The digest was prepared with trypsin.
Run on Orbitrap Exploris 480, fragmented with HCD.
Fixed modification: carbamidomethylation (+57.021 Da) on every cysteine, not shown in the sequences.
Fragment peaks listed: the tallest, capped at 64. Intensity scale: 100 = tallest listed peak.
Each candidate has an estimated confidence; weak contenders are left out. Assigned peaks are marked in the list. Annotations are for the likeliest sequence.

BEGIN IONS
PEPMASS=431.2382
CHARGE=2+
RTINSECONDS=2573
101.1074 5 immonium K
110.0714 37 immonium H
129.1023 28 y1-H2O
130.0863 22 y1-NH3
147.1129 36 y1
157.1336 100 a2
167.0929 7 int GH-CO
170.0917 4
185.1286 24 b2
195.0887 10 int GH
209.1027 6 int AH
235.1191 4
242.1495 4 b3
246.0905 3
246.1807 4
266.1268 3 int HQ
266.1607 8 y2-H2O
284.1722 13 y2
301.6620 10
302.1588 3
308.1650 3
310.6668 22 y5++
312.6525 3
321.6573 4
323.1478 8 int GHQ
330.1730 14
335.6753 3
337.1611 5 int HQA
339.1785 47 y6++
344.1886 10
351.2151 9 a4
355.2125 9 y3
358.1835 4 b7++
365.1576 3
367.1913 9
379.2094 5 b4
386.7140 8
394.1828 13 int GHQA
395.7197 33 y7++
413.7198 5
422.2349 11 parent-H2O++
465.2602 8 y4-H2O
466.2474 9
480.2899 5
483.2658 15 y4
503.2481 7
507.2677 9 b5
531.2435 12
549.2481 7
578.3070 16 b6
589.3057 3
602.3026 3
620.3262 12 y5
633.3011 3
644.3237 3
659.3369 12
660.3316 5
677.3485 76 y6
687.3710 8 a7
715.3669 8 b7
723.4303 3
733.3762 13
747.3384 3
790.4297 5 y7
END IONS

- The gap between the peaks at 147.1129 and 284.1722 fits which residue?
  Measured gap 137.0593 versus residue mass 137.0589: a match to histidine (H).

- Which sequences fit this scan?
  {"ALGHQAHK": "99%"}

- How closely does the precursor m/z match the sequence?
  A theoretical m/z of 431.2381 puts the error at +0.2 ppm.

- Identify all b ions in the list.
  b2, b3, b4, b5, b6 and b7.

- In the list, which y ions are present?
  y1, y2, y3, y4, y5, y6 and y7.

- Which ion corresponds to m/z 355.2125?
  What appears at m/z 355.2125 is y3, namely the last 3 residues (AHK), charge 1+.